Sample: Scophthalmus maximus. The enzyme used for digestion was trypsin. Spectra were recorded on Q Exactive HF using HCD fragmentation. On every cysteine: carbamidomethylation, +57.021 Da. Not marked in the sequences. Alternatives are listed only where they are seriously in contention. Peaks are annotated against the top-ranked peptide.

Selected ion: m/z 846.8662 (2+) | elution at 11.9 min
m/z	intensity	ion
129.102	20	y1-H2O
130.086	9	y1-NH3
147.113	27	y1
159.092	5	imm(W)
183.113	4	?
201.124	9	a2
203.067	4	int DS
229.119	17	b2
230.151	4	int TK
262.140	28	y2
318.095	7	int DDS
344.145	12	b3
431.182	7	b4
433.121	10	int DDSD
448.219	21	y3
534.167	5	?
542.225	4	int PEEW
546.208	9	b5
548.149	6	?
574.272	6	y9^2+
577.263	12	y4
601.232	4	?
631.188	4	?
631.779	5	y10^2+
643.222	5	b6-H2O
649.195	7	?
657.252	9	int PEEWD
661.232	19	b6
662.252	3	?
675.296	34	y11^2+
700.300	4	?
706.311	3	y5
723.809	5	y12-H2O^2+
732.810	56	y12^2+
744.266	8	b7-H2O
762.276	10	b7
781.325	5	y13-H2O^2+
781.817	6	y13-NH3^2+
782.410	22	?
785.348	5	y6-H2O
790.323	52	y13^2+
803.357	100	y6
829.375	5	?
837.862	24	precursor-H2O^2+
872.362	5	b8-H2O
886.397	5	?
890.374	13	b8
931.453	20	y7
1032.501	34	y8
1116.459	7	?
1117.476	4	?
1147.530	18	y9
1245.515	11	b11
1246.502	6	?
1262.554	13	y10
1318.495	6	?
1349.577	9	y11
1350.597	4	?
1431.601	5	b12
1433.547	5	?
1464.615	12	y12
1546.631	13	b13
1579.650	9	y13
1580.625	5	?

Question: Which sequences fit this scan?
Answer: IDDSDDTKPEEWDK
Estimated confidence: very strong, 99%

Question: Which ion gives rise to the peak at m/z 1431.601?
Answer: The ion b12 accounts for m/z 1431.601: the first 12 residues (IDDSDDTKPEEW), charge 1+.

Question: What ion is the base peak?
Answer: The ion observed at m/z 803.357 is y6. It represents the last 6 residues (PEEWDK), charge 1+.

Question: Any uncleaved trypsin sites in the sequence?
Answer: Zero.

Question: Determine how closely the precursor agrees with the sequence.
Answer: Against the calculated m/z of 846.8654, the error is +0.9 ppm.